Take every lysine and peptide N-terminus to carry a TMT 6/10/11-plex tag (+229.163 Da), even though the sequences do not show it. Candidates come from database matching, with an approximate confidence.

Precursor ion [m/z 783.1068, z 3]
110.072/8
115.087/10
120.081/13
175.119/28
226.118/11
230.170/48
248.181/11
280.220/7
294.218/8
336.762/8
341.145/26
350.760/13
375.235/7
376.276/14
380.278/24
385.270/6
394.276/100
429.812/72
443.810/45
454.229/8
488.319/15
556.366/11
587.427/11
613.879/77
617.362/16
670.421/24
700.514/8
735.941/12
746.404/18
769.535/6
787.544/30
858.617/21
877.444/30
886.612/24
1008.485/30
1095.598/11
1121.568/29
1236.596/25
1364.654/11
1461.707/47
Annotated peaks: 175.119 (y1 +R), 375.235 (y3 +SL), 488.319 (y4 +L), 617.362 (y5 +E), 746.404 (y6 +E), 877.444 (y7 +M), 1008.485 (y8 +M), 1121.568 (y9 +L), 1236.596 (y10 +D), 1364.654 (y11 +Q), 1461.707 (y12 +P), 587.427 (b1 +K), 294.218 (b1^2), 700.514 (b2 +L), 350.760 (b2^2), 787.544 (b3 +S), 394.276 (b3^2), 886.612 (b4 +V), 443.810 (b4^2), 556.366 (b6^2 +PQ), 613.879 (b7^2 +D), 670.421 (b8^2 +L), 735.941 (b9^2 +M), 769.535 (b3-18), 385.270 (b3-18^2), 858.617 (a4), 226.118 (internal PQ), 341.145 (internal PQD), 454.229 (internal PQDL), 230.170 (cleaved tag)
Top hit: KLSVPQDLMMEELSLR - 99%
Mods: only the fixed ones
Bond coverage: 14 of 15
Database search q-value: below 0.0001
Order taken from the database: S14-L15

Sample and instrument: Organism(s): Equus caballus. The study asks which molecular changes drive myofibrillar myopathy (MFM) in Warmblood horses. Gluteus medius biopsies from 5 MFM and 4 control Warmblood horses were profiled by TMT10 quantitative proteomics alongside a separate mRNA-seq dataset. The sample: strain: Warmblood; material: gluteus medius muscle; mixed groups: myofibrillar myopathy and control horses in one TMT10 set; extract: RIPA buffer protein extract, tryptic peptides. Protease for the digest: trypsin. The instrument used was Q Exactive HF.